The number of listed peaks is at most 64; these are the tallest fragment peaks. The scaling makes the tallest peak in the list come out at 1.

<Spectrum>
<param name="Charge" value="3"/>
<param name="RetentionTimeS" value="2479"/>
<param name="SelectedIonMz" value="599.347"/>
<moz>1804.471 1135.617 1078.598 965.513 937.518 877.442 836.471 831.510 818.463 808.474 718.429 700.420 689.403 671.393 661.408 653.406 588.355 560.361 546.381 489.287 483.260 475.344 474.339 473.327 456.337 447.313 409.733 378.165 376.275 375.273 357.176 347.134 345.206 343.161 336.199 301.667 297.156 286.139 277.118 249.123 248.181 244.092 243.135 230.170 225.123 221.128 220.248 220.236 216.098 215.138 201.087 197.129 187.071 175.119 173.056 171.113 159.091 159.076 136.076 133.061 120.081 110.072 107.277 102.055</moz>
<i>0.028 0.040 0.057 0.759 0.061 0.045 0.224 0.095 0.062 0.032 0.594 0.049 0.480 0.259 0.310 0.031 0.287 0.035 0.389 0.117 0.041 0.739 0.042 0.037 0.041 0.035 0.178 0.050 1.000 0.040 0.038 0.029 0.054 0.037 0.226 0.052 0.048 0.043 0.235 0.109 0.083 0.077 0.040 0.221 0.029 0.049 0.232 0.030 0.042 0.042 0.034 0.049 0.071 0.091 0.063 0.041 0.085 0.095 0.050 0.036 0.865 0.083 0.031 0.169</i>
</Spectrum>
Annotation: 376.275 y1+ | 120.081 immonium F | 965.513 b7+ | 475.344 y2+ | 718.429 y5+ | 689.403 b5+ | 546.381 y3+ | 661.408 y4+ | 588.355 b4+ | 671.393 b5-H2O+ | 277.118 int(FE) | 836.471 b6+ | 230.170 whole tag | 102.055 immonium E | 489.287 b3+ | 249.123 int(TF) | 159.076 int(GT) | 831.510 y6+ | 244.092 int(GN[Deamidated]A) | 187.071 int(N[Deamidated]A) | 173.056 int(GN[Deamidated]) | 818.463 b6-H2O+ | 937.518 a7+ | 1078.598 b8+ | 378.165 int(TFE) | 221.128 int(TF-CO) | 286.139 int(IGN[Deamidated]) | 215.138 int(EI-CO) | 171.113 int(IG) | 1135.617 b9+ | 243.135 int(EI) | 357.176 int(IGN[Deamidated]A) | 343.161 int(GN[Deamidated]AV) | 560.361 a4+ | 808.474 a6+ | 225.123 int(EI-H2O)
Possible peptides: {"[TMT6plex]-TGTVTFEIGN[Deamidated]AVK[TMT6plex]": "secure, 99%"}
PTMs: a TMT 6/10/11-plex tag on the N-terminus, deamidation on N10 and a TMT 6/10/11-plex tag on K13
Monoisotopic mass: 1795.0133 Da
Explained intensity: 81%
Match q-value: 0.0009
Source protein: Large ribosomal subunit protein uL1 (rplA, A0A6P1ZIH1)
Residues: 141-153
Organism: Oceanidesulfovibrio marinus
Neutral mass: 1795.019 Da

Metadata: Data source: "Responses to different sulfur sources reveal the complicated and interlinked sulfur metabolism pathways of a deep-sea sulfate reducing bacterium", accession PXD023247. The origin of the sample is Oceanidesulfovibrio marinus. The sample: run type: fraction series; strain: CS1; material: cells. Proteins were cut into peptides with trypsin. Fragmentation by HCD; spectra measured on Q Exactive Plus.